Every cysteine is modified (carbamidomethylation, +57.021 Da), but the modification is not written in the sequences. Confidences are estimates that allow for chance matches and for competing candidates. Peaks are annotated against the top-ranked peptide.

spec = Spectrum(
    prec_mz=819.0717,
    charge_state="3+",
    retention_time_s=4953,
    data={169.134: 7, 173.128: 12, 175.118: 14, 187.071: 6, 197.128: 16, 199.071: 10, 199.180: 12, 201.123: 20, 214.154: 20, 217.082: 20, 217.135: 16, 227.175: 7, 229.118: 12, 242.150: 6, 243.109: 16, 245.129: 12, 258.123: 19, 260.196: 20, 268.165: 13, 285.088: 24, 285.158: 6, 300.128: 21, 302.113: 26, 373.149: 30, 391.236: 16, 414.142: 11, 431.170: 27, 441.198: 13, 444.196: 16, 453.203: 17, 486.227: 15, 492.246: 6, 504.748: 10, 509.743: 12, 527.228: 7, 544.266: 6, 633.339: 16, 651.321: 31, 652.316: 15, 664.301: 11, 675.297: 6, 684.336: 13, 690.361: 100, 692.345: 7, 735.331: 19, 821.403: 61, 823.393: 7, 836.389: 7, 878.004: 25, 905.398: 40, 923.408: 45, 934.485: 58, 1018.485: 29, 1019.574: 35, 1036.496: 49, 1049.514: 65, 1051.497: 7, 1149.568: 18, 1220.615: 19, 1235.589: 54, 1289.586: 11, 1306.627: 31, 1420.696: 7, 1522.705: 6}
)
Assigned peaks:
260.20	y(2) +IK
391.24	y(3) +M
633.34	y(5) +NQ
690.36	y(6) +G
821.40	y(7) +M
934.49	y(8) +L
1049.51	y(9) +D
1235.59	y(10) +W
1306.63	y(11) +A
217.08	b(2) +TD
492.25	b(4) +KF
664.30	b(6) +GD
735.33	b(7) +A
923.41	b(9) +TS
1036.50	b(10) +I
1149.57	b(11) +I
1220.62	b(12) +A
199.07	b(2)-18
905.40	b(9)-18
453.20	b(9)-18^2
1018.49	b(10)-18
509.74	b(10)-18^2
173.13	int(SI-28)
187.07	int(DA)
199.18	int(II-28)
201.12	int(SI)
217.14	int(LM-28)
227.18	int(II)
229.12	int(DL)
243.11	int(NQ)
245.13	int(LM)
258.12	int(AW)
300.13	int(GNQ)
302.11	int(WD)
373.15	int(AWD)
431.17	int(MGNQ)
Assignment: TDKFGDATSIIAWDLMGNQMIK
Estimated probability: 99%
Theoretical neutral mass: 2454.1923 Da; Precursor error: +0.4 ppm; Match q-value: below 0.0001; From protein: Uncharacterized protein (DPMN_186676, A0A9D4I6R0); Location: 677-698; Species: Dreissena polymorpha; Stretches of unproven order: T1-D2, K3-F4, G5-D6, T8-S9, N18-Q19, I21-K22

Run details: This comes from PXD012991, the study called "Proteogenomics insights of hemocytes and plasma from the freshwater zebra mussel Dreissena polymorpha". Sample organism: Dreissena polymorpha. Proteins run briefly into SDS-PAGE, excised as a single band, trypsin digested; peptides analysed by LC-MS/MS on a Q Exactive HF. The digest was prepared with trypsin.